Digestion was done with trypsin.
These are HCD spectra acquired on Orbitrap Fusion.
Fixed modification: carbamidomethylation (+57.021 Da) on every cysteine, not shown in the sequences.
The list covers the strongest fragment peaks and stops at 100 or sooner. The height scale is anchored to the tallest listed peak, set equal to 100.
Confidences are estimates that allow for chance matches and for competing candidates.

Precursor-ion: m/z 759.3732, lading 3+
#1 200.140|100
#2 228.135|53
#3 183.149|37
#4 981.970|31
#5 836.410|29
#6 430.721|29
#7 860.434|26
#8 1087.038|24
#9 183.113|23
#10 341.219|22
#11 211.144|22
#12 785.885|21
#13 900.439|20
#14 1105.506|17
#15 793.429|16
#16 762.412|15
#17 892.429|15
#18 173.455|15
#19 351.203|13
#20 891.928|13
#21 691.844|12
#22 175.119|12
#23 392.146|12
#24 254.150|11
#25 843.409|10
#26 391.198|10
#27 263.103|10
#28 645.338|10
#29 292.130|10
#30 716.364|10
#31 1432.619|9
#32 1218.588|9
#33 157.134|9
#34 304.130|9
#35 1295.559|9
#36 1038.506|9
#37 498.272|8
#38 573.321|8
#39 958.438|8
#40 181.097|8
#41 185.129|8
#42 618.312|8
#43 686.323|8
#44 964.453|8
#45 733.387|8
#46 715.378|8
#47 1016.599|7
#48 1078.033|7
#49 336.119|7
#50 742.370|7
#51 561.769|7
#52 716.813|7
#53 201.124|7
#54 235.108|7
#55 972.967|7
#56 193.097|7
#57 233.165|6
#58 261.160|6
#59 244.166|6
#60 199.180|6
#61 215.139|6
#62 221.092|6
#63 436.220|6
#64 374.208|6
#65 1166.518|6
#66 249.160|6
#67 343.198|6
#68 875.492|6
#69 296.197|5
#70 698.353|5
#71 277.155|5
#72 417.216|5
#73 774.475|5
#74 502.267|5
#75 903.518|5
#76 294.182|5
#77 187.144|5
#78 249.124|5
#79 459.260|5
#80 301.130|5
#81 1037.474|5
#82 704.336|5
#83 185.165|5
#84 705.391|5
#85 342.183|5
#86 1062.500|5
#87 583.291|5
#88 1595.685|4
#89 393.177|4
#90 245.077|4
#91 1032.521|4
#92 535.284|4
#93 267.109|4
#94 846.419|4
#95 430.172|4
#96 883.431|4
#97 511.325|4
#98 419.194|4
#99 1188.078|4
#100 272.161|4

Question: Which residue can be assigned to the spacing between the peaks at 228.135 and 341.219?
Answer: The gap equals 113.084 and corresponds to leucine or isoleucine (L/I), which has a residue mass of 113.084.

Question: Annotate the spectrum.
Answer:
200.14 a2
228.14 b2
341.22 b3
351.20 y3
645.34 y5
1432.62 y11
1295.56 y10
498.27 y4
716.81 y11²⁺
1166.52 y9
277.16 y2-NH3
294.18 y2
1037.47 y8
1595.69 y12
430.17 internal-YHE

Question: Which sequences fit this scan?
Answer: NLLNILYHEEYNDFFGFK - secure, 99%

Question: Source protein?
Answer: Helicase C-terminal domain protein (HMPREF0397_1790, D5RF05), residues 303 to 320.

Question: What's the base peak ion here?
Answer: That peak, m/z 200.140, is a2: the first 2 residues (NL), charge 1+, minus CO.

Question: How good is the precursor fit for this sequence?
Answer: The mass error is +1.2 ppm, as the calculated m/z is 759.3723.

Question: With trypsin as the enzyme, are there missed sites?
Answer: No site was missed.